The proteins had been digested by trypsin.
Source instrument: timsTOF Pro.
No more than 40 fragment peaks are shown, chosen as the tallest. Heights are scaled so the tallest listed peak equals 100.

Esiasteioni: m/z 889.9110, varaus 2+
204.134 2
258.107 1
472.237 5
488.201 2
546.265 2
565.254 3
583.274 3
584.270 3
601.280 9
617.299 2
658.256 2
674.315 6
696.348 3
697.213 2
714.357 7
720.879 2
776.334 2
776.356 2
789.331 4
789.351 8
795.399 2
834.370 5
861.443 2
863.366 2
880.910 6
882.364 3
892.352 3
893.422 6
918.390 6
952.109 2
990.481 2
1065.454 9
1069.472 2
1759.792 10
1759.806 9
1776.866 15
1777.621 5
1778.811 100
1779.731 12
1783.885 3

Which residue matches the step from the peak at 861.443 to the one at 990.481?
The observed gap, 129.038, agrees with the residue mass of glutamate (E), 129.043.

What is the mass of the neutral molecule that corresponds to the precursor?
The expression (m/z − 1.00728) × 2 evaluates to 1777.807 Da.

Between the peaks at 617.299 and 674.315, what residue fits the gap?
The residue mass of glycine (G) is 57.021, which matches the gap of 57.016.

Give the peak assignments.
546.265 -> y_5, 617.299 -> y_6 +A, 674.315 -> y_7 +G, 789.351 -> y_8 +N(deam), 918.390 -> y_9 +E, 1065.454 -> y_10 +F, 472.237 -> b_5, 601.280 -> b_6 +E, 714.357 -> b_7 +I, 861.443 -> b_8 +F, 990.481 -> b_9 +E, 583.274 -> b_6-H2O, 696.348 -> b_7-H2O, 880.910 -> parent-H2O++, 1778.811 -> parent, 258.107 -> int. GEA

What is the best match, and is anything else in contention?
1. IGEATEIFEN(deam)GAGNEAR (0.99)